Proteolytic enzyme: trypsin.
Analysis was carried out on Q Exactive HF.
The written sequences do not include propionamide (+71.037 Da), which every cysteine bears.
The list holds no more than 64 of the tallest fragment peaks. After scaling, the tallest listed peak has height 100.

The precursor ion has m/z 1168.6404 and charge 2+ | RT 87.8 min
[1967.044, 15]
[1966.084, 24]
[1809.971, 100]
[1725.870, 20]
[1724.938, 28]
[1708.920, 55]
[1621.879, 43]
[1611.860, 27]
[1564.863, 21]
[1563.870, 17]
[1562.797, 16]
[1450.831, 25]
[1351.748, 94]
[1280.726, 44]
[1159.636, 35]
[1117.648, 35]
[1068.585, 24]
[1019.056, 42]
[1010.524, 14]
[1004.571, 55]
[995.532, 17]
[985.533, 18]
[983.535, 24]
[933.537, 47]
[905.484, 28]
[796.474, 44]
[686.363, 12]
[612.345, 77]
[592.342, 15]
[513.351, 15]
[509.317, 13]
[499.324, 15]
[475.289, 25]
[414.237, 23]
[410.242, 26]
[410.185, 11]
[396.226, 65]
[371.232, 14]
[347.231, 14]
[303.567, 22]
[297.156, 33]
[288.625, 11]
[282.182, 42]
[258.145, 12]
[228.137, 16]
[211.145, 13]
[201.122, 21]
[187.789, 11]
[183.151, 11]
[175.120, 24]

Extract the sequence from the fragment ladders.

The precursor m/z of 1168.6404 at charge 2+ translates to a neutral mass of 2335.266 Da.

In the y series, reading runs from the C-terminus and begins at water plus a proton (19.018):
y? 347.231: +328.213 = an unread stretch
y? 475.289: +128.058 = Q
y? 612.345: +137.056 = H
y? 796.474: +184.129 = a gap (could be A + L/I, in either order)
y? 933.537: +137.063 = H
y? 1004.571: +71.034 = A
y? 1117.648: +113.077 = L/I
y? 1280.726: +163.078 = Y
y? 1351.748: +71.022 = A
y? 1450.831: +99.083 = V
y? 1564.863: +114.032 = N
y? 1621.879: +57.016 = G
y? 1708.920: +87.041 = S
y? 1809.971: +101.051 = T
Mass difference, last y ion to MH+: 526.30 = an unread stretch

b series from the N-terminal end, starting value H+ (1.007):
b2 201.122: +200.115 = a gap (could be L/I + S, or T + V, in either order)
b4 371.232: +170.110 = a gap (could be A + V, or G + L/I, in either order)
b? 985.533: +614.301 = an unread stretch
b? 1611.860: +626.327 = an unread stretch
b? 1724.938: +113.078 = L/I

Given the precursor mass, the b ion at 371.232 and the y ion at 1809.971 break bonds that are 156.08 apart: a gap (could be G + V, in either order)
Given the precursor mass, the b ion at 1611.860 and the y ion at 796.474 break bonds that are 71.05 apart: A

These singly charged ions give only part of the sequence: [200.115 Da][170.110 Da][156.08 Da]TSGNVAYLAHALHQ[328.213 Da]. Each L may be isoleucine.

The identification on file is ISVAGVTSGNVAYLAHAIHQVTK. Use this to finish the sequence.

Gap 200.115 -> IS (200.116)
Gap 170.110 -> VA (170.106)
Gap 156.08 -> GV (156.090)
Gap 328.213 -> VTK (328.211)
Its calculated mass is 2335.265 Da, and the precursor gives 2335.266.

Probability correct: 0.99
Annotated peaks:
- 347.231: y3
- 475.289: y4
- 612.345: y5
- 796.474: y7
- 933.537: y8
- 1004.571: y9
- 1117.648: y10
- 1280.726: y11
- 1351.748: y12
- 1450.831: y13
- 1564.863: y14
- 1621.879: y15
- 1708.920: y16
- 1809.971: y17
- 905.484: y17²⁺
- 1966.084: y19
- 983.535: y19²⁺
- 1019.056: y20²⁺
- 1068.585: y21²⁺
- 201.122: b2
- 371.232: b4
- 985.533: b11
- 1611.860: b17
- 1724.938: b18
- 995.532: b20²⁺
- 1010.524: y20-NH3²⁺
- 282.182: b3-H2O
- 410.242: b5-H2O
- 509.317: b6-H2O
- 1159.636: precursor-H2O²⁺
- 228.137: int(QV)
- 258.145: int(SVA)